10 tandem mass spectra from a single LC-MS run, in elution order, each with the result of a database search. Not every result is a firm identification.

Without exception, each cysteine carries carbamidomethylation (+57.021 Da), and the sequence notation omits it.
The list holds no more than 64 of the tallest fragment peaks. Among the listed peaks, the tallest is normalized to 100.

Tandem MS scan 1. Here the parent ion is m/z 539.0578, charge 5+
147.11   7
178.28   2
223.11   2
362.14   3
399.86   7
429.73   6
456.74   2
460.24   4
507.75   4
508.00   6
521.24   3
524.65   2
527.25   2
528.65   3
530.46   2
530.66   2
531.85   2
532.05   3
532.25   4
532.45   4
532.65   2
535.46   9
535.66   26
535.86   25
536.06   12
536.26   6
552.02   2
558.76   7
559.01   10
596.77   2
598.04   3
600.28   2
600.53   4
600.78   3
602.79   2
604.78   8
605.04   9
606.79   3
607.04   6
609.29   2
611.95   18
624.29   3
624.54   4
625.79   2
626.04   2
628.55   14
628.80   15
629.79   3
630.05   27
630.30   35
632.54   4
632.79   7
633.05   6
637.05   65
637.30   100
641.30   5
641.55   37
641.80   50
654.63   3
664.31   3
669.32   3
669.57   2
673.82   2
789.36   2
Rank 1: YSQREQERDRQQNDQNRPSEK (0.90)
Fragment ions: 147.11 y1; 223.11 a2; 429.73 y7^2; 460.24 y4; 535.46 precursor-H2O^5; 535.66 precursor-NH3^5; 535.86 precursor-NH3^5 M+1; 536.06 precursor-NH3^5 M+2; 536.26 precursor-NH3^5 M+3; 596.77 b9^2; 611.95 b14^3; 654.63 b15^3; 664.31 b5

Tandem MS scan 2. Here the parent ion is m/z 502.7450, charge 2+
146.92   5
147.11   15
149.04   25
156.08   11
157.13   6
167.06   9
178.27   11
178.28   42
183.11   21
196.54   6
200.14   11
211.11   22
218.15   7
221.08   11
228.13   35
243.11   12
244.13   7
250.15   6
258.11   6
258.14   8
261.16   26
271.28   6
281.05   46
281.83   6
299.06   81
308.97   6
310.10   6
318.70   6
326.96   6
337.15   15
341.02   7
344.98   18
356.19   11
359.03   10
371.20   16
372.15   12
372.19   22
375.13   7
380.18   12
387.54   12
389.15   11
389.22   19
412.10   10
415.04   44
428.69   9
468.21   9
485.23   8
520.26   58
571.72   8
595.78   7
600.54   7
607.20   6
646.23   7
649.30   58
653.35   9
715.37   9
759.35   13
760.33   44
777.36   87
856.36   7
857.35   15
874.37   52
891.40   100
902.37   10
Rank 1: INQEMQNK (0.50) / LNQEMQNK (0.50)
These differ only by I and L, which have the same mass.
Fragment ions for the leading candidate: 147.11 y1; 200.14 a2; 211.11 b2-NH3; 228.13 b2; 243.11 int(NQ); 244.13 y2-NH3; 258.11 int(QE); 261.16 y2; 356.19 b3; 371.20 y3-H2O; 372.15 int(NQE); 372.19 y3-NH3; 380.18 y6-H2O^2; 389.15 int(QEM); 389.22 y3; 468.21 b4-NH3; 485.23 b4; 520.26 y4; 649.30 y5; 759.35 y6-H2O; 760.33 y6-NH3; 777.36 y6; 874.37 y7-NH3; 891.40 y7

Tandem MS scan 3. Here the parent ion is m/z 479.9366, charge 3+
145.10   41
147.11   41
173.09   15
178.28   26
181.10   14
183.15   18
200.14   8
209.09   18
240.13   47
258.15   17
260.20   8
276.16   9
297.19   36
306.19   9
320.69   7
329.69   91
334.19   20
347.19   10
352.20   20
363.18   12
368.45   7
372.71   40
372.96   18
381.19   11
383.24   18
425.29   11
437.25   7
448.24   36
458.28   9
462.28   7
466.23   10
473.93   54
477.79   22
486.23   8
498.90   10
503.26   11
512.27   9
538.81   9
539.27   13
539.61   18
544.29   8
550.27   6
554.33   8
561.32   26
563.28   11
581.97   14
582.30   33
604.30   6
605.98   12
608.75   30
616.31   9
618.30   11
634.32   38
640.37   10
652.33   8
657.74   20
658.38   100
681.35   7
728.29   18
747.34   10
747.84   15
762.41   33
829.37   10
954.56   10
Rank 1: EPEKPAKPLTAEK (0.99)
Fragment ions: 145.10 int(TA-CO); 147.11 y1; 173.09 int(TA); 200.14 int(AK); 209.09 b2-H2O; 258.15 y2-H2O; 276.16 y2; 297.19 int(KPA); 320.69 y6-H2O^2; 329.69 y6^2; 347.19 y3; 425.29 int(KPAK); 448.24 y4; 466.23 b4-H2O; 473.93 precursor-H2O^3; 477.79 y9^2; 512.27 int(PLTAE); 561.32 y5; 563.28 b5-H2O; 634.32 b6-H2O; 640.37 y6-H2O; 652.33 b6; 658.38 y6; 762.41 b7-H2O; 954.56 y9

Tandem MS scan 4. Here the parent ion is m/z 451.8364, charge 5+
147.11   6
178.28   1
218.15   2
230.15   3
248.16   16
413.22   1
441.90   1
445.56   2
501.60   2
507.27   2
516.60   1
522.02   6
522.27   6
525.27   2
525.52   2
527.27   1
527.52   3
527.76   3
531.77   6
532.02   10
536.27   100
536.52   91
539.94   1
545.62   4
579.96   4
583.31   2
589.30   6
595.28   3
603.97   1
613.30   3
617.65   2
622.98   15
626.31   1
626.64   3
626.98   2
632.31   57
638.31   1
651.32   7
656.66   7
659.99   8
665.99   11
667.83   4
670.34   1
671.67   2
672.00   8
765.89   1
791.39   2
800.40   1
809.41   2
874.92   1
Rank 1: IGGTRMPTRSHRNPVSMETK (0.90)
Fragment ions: 147.11 y1; 230.15 y2-H2O; 248.16 y2; 522.27 y9-H2O^2; 583.31 b16^3; 589.30 b11-NH3^2; 595.28 y5; 791.39 y7

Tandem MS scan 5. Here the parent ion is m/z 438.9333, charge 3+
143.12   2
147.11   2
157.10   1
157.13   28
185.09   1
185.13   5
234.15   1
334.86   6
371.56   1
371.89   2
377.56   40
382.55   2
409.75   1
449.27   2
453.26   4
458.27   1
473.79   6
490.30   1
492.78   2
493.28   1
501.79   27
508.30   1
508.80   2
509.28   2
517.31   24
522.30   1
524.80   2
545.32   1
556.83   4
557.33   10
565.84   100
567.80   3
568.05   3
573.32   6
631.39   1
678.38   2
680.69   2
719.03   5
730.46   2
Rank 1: AIPSSVRITRSK (0.90)
Fragment ions: 147.11 y1; 157.10 int(PS-CO); 157.13 a2; 185.09 int(PS); 185.13 b2; 234.15 y2; 377.56 y10^3; 458.27 int(ITRS); 473.79 y8^2; 508.30 y9-H2O^2; 508.80 y9-NH3^2; 517.31 y9^2; 556.83 y10-H2O^2; 557.33 y10-NH3^2; 565.84 y10^2

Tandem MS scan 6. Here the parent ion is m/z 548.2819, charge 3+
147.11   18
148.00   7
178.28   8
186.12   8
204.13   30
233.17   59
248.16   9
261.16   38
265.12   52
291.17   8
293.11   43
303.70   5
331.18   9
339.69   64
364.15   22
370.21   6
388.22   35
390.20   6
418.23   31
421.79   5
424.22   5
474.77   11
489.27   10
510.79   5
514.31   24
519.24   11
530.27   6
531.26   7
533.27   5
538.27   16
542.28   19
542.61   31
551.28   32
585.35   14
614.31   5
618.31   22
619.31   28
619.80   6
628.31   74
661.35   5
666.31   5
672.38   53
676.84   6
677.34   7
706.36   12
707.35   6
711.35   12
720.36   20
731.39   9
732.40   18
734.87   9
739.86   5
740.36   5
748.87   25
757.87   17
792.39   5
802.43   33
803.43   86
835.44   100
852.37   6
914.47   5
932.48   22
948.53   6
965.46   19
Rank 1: RHRLDLGEDYPSGK (0.99)
Fragment ions: 147.11 y1; 186.12 y2-H2O; 204.13 y2; 291.17 y3; 331.18 b5-NH3^2; 339.69 b5^2; 370.21 y4-H2O; 388.22 y4; 489.27 b8^2; 533.27 y5-H2O; 538.27 b9-NH3^2; 542.28 precursor-H2O^3; 542.61 precursor-NH3^3; 551.28 y5; 619.31 b10-H2O^2; 619.80 b10-NH3^2; 628.31 b10^2; 661.35 b5-NH3; 666.31 y6; 676.84 b11^2; 677.34 b11^2 M+1; 711.35 b12-H2O^2; 720.36 b12^2; 734.87 y13-H2O^2; 739.86 b13-H2O^2; 740.36 b13-NH3^2; 748.87 b13^2; 852.37 y8; 965.46 y9
Probably co-isolated: YEAIVEENK, charge 2, m/z 547.77; its peaks: 293.11 b2; 364.15 b3; 390.20 y3; 519.24 y4; 618.31 y5; 731.39 y6; 802.43 y7

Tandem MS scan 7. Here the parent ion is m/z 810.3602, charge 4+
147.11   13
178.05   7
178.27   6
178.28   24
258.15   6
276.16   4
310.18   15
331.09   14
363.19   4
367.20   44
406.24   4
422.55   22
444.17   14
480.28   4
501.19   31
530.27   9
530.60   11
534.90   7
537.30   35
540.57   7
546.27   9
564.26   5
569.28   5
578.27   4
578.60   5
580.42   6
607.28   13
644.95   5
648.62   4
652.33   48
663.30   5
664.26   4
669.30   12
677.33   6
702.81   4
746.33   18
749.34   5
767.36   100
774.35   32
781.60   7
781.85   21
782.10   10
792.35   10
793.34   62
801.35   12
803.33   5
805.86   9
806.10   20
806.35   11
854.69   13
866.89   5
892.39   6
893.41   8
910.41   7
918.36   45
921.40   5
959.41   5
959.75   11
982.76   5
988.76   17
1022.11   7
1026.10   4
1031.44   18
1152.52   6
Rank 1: DCEEIRDNRENQRQNECVSEISNSEK (0.90)
Fragment ions: 147.11 y1; 258.15 y2-H2O; 276.16 y2; 363.19 y3; 564.26 y5; 774.35 y19^3; 781.60 y25^4; 781.85 y25^4 M+1; 782.10 y25^4 M+2; 803.33 b6; 805.86 precursor-H2O^4; 806.10 precursor-NH3^4; 806.35 precursor-NH3^4 M+1; 854.69 b20^3; 892.39 b21^3; 893.41 y8; 918.36 b7; 921.40 b22^3; 959.41 b23^3; 959.75 b23^3 M+1; 1031.44 b25^3; 1152.52 y10

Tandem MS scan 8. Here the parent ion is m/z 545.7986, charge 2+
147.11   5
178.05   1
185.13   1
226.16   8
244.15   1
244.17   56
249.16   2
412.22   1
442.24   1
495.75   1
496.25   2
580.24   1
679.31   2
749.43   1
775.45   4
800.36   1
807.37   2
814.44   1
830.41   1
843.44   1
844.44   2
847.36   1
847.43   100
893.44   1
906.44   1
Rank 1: YLERLGDPK (0.90)
Fragment ions: 147.11 y1; 226.16 y2-H2O; 244.17 y2; 249.16 a2; 442.24 int(RLGD); 814.44 y7; 830.41 b7-NH3; 847.43 b7

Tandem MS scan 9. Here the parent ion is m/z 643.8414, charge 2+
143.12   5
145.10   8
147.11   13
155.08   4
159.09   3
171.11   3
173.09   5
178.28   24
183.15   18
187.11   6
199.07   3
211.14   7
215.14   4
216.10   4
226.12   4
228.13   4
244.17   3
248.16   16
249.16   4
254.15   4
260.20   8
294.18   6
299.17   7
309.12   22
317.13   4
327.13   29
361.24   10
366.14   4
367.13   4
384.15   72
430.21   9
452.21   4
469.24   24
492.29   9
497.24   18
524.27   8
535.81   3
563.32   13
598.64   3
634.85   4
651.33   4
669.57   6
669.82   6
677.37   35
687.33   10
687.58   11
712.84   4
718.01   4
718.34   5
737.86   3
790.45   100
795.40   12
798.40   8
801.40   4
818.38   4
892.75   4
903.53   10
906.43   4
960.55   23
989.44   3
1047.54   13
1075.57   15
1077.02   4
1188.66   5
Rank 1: (-17.03)-QSQGILNAMITK (0.99)
Fragment ions: 143.12 int(GI-CO); 147.11 y1; 171.11 int(GI); 199.07 b2; 215.14 int(IT); 216.10 int(SQ); 228.13 int(LN); 248.16 y2; 299.17 int(QGI); 309.12 b3-H2O; 317.13 int(NAM); 327.13 b3; 361.24 y3; 366.14 b4-H2O; 367.13 b4-NH3; 384.15 b4; 430.21 int(LNAM); 469.24 a5; 492.29 y4; 497.24 b5; 535.81 y10-H2O^2; 563.32 y5; 677.37 y6; 790.45 y7; 795.40 b8; 903.53 y8; 960.55 y9

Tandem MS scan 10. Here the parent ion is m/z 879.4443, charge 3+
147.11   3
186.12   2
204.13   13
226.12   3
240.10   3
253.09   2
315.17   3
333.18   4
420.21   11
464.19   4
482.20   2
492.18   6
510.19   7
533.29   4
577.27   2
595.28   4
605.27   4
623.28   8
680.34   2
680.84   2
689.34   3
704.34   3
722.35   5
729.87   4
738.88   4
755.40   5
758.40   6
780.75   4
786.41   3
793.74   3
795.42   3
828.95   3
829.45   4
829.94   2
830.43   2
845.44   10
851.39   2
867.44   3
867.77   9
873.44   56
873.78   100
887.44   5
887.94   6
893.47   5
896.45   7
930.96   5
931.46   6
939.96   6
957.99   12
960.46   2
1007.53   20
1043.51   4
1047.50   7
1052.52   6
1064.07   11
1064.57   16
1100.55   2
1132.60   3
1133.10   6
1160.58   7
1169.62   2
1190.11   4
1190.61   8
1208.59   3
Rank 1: EQDHLVEEVARAVLSDSPQLSEGK (0.99)
Fragment ions: 147.11 y1; 186.12 y2-H2O; 204.13 y2; 226.12 int(PQ); 240.10 b2-H2O; 253.09 int(DH); 315.17 y3-H2O; 333.18 y3; 420.21 y4; 482.20 a4; 492.18 b4-H2O; 510.19 b4; 533.29 y5; 595.28 a5; 605.27 b5-H2O; 623.28 b5; 680.34 b12-H2O^2; 680.84 b12-H2O^2 M+1; 689.34 b12^2; 704.34 b6-H2O; 722.35 b6; 729.87 b13-H2O^2; 738.88 b13^2; 755.40 y21^3; 758.40 y7; 786.41 b14-H2O^2; 793.74 y22^3; 795.42 b14^2; 828.95 y16^2; 829.45 y16^2 M+1; 830.43 b15-NH3^2; 845.44 y8; 851.39 b7; 873.44 precursor-H2O^3; 873.78 precursor-NH3^3; 887.44 b16-H2O^2; 887.94 b16-NH3^2; 893.47 y17^2; 896.45 b16^2; 930.96 b17-H2O^2; 931.46 b17-H2O^2 M+1; 939.96 b17^2; 957.99 y18^2; 960.46 y9; 1007.53 y19^2; 1043.51 b19-H2O^2; 1047.50 y10; 1052.52 b19^2; 1064.07 y20^2; 1064.57 y20^2 M+1; 1100.55 b20-NH3^2; 1132.60 y21^2; 1133.10 y21^2 M+1; 1160.58 y11; 1190.11 y22^2; 1190.61 y22^2 M+1; 1208.59 b22-NH3^2

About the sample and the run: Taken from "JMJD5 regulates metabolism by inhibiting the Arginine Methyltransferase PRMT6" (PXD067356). Species listed for the study: Homo sapiens and Mus musculus. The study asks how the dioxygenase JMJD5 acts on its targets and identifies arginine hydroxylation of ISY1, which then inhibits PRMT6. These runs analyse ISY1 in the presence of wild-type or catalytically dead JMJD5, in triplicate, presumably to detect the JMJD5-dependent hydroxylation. Enzymatic digestion was performed using trypsin. The instrument in this experiment was Orbitrap Fusion Lumos; ions were fragmented by HCD.